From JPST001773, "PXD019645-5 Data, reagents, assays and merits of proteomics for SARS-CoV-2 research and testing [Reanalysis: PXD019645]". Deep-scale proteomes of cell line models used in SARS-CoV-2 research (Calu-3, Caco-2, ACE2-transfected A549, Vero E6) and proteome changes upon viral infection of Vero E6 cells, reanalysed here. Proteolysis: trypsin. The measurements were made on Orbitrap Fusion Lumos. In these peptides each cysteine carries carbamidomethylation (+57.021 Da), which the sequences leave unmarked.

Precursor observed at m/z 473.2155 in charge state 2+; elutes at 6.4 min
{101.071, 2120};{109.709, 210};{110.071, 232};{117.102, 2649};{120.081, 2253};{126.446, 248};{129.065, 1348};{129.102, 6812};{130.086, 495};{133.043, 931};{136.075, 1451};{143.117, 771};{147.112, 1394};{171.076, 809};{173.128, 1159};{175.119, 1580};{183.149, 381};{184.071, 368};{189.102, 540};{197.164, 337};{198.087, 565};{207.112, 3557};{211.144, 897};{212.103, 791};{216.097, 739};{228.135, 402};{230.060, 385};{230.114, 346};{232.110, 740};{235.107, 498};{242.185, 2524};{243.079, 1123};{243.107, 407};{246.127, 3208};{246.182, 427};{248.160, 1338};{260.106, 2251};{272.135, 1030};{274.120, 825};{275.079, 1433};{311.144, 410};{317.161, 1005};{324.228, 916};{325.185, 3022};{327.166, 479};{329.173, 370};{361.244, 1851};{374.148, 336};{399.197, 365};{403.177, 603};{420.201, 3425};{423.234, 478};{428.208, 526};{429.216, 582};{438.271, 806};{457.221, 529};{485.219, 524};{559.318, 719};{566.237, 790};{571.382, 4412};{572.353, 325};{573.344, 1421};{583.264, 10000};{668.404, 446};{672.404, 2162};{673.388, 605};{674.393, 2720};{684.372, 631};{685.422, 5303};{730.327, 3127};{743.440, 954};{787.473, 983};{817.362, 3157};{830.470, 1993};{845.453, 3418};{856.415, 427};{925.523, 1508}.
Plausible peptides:
* QSFCFTR: firm, 98%
Calculated mass: 944.4174 Da
Share of listed intensity explained: 23%
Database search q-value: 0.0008
Peak assignments: 101.07: a1, 120.08: F immonium, 133.04: C(cam) immonium, 175.12: y1, 198.09: b2-H2O, 216.10: b2, 423.23: y3, 566.24: y4-NH3, 583.26: y4, 730.33: y5, 817.36: y6